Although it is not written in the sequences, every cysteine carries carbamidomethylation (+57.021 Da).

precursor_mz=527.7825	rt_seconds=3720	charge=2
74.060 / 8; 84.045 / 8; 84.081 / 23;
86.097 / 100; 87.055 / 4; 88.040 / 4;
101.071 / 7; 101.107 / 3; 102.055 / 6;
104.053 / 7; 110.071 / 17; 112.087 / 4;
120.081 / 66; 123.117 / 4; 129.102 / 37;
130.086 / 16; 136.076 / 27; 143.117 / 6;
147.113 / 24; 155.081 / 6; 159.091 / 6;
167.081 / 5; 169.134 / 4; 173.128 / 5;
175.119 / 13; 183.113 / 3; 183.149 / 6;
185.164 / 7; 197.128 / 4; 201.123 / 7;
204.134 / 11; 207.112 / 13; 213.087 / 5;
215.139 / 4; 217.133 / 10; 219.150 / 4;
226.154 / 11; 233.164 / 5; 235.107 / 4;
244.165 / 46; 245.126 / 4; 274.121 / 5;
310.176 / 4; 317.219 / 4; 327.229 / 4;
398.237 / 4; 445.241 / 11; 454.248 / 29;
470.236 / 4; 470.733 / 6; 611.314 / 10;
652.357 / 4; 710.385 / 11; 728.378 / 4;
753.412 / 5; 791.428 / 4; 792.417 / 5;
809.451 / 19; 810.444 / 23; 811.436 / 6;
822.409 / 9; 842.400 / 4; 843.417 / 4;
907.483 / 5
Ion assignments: 147.113 y(1), 204.134 y(2), 317.219 y(3), 652.357 y(6), 753.412 y(7), 810.444 y(8), 907.483 y(9), 454.248 y(9)(2+), 245.126 b(2), 129.102 y(1)-H2O, 130.086 y(1)-NH3, 792.417 y(8)-H2O, 445.241 y(9)-H2O(2+), 217.133 a(2), 155.081 PG internal, 207.112 SF-CO internal, 235.107 SF internal, 74.060 T immonium, 84.081 K-NH3 immonium, 86.097 L/I immonium, 101.107 K immonium, 120.081 F immonium
Ranking:
1) FPGTTSFLGK (prob. 0.99)
Chemical formula: C50H75N11O14
Precursor error: +0.9 ppm
Intensity explained: 56%
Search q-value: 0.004
Peptide ends: one end was not made by the enzyme
Order not fixed by the main ion series: T5-F7

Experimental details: For digestion, trypsin was used. Spectra from Q Exactive HF-X, fragmentation method HCD.